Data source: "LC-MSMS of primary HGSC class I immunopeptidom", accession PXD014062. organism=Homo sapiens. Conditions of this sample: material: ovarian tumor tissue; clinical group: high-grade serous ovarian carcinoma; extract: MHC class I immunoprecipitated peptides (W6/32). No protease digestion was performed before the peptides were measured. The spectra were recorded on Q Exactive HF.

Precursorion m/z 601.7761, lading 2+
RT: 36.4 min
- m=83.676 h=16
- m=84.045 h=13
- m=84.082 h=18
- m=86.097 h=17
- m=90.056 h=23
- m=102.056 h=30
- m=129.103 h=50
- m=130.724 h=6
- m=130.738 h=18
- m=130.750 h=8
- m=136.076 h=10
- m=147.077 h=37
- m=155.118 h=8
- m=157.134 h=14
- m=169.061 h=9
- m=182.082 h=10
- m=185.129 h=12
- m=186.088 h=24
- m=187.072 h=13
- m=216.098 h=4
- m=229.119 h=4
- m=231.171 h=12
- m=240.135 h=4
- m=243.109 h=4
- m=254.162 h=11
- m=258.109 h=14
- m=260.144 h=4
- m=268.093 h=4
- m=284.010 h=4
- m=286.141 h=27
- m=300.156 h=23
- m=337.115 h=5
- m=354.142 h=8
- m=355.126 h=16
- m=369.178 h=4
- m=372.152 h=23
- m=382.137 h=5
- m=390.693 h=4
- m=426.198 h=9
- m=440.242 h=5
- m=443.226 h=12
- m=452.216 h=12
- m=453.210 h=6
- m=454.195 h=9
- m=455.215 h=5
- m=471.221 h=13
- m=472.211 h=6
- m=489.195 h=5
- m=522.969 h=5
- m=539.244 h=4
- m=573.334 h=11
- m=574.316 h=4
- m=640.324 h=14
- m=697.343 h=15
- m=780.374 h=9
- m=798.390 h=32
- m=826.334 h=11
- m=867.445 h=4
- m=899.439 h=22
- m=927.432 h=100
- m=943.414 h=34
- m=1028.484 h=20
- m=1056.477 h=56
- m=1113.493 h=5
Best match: RPWAEGTEEGA (0.99)
Modified residues: none
Elemental formula: C51H75N15O19
Error: +1.1 ppm
Share of listed intensity explained: 44%
Bond coverage: 8 of 10
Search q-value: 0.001
Protein: Protein OS-9 (OS9, Q13438)
Observed mass: 1201.538 Da
Ion assignments: immonium E-H2O (84.045), y1 (90.056), immonium E (102.056), y2 (147.077), b2 (254.162), y3-H2O (258.109), b7-H2O++ (390.693), b3 (440.242), b8-H2O++ (455.215), b5 (640.324), b6 (697.343), b7-H2O (780.374), b7 (798.390), a8 (899.439), b8 (927.432), a9 (1028.484), b9 (1056.477), b10 (1113.493)